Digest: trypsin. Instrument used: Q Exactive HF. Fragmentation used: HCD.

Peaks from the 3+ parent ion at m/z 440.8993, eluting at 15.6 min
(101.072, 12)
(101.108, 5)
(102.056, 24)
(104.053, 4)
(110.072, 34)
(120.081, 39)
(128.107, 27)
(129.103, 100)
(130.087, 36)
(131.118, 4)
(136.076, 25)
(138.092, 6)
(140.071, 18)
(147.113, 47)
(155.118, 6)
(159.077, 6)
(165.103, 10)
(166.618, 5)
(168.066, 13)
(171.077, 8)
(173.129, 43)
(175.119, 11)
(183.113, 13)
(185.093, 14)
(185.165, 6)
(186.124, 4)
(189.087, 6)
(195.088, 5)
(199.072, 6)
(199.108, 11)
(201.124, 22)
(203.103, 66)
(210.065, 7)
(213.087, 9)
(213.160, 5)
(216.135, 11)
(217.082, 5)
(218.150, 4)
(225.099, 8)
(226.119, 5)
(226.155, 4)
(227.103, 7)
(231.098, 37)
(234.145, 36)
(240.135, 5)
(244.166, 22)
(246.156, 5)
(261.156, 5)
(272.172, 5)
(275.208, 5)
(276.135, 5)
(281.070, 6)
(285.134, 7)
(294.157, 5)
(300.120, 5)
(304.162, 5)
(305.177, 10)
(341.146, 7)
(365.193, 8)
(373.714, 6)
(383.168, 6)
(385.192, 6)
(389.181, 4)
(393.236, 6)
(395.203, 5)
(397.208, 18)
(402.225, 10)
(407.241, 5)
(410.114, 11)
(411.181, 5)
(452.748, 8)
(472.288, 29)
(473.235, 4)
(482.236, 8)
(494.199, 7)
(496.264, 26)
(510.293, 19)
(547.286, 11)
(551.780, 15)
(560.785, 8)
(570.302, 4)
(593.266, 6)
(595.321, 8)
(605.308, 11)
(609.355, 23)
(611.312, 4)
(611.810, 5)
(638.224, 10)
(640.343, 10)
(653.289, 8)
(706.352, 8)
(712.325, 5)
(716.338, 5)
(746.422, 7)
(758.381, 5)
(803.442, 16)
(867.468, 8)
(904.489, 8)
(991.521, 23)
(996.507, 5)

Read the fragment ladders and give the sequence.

Converting the precursor at m/z 440.8993 (3+) to neutral mass gives 1319.676 Da.

With water plus a proton (19.018) as the starting point, the y ladder from the C-terminus reads:
y1 147.113: +128.095 = K
y2 234.145: +87.032 = S
y3 397.208: +163.063 = Y
y4 510.293: +113.085 = L/I
y5 609.355: +99.062 = V
y6 746.422: +137.067 = H
y7 803.442: +57.020 = G
y8 904.489: +101.047 = T
y9 991.521: +87.032 = S
Spacing between the final y ion and MH+: 329.16 = a gap of unknown composition

From a start of one proton (1.007), the b ions read from the N-terminal end:
b2 201.124: +200.117 = a gap consistent with L/I + S, or T + V
b 712.325: +511.201 = a gap of unknown composition

The complement of y 991.521 lies 129.05 from b 201.124: E

Together the steps give <200.117>ESTGHVLYSK, with each open stretch written as its mass. Leu and Ile weigh the same, so both are written L.

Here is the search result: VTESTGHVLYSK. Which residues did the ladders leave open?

200.117: VT, 200.116 by calculation
The whole peptide comes to 1319.672 Da, against 1319.676 measured.

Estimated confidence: confident
Ion assignments: imm(K) (101.11), imm(E) (102.06), imm(H) (110.07), y1-H2O (129.10), y1-NH3 (130.09), imm(Y) (136.08), y1 (147.11), a2 (173.13), b2-H2O (183.11), y3++ (199.11), b2 (201.12), y2-H2O (216.14), y2 (234.15), internal-GHV (294.16), y6++ (373.71), internal-STGH (383.17), internal-TGHV (395.20), y3 (397.21), y7++ (402.23), internal-GHVL (407.24), y8++ (452.75), y9++ (496.26), y4 (510.29), y10-H2O++ (551.78), y10++ (560.79), y5 (609.36), y11++ (611.31), y11++ isotope (611.81), b7 (712.33), y6 (746.42), y7 (803.44), y8 (904.49), y9 (991.52)